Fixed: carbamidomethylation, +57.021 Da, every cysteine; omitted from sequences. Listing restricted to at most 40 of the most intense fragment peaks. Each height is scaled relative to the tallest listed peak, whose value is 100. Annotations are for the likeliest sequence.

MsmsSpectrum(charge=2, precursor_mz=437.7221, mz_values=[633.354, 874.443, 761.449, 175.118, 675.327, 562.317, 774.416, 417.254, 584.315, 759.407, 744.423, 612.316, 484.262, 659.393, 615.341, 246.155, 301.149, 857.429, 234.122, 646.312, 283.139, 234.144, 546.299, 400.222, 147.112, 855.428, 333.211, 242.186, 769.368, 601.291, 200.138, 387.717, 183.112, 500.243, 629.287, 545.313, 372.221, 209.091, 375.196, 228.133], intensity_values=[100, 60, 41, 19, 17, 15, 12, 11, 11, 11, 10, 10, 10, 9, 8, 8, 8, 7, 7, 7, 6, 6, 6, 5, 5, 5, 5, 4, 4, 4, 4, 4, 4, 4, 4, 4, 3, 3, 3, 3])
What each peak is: 175.118 (y1), 246.155 (y2), 375.196 (y3), 759.407 (y6), 500.243 (b4), 629.287 (b5), 601.291 (a5)
First choice: DRIDEAR
Posterior probability: 90%
Alternative assignments: none close
PTMs: none
Elemental formula: C34H59N13O14
Cleavages seen: 4 of 6
Protein match: ADP-ribosylation factor 6 (ARF6, P62330)
Location: 94-100
Order taken from the database: R2-D4

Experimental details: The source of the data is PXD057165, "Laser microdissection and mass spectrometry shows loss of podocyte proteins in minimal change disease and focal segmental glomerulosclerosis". Organism of origin: Homo sapiens. Sample conditions: material: kidney glomeruli (laser-microdissected, FFPE biopsy); clinical group: membranous nephropathy. The sample was digested using trypsin. Spectrometer: Q Exactive.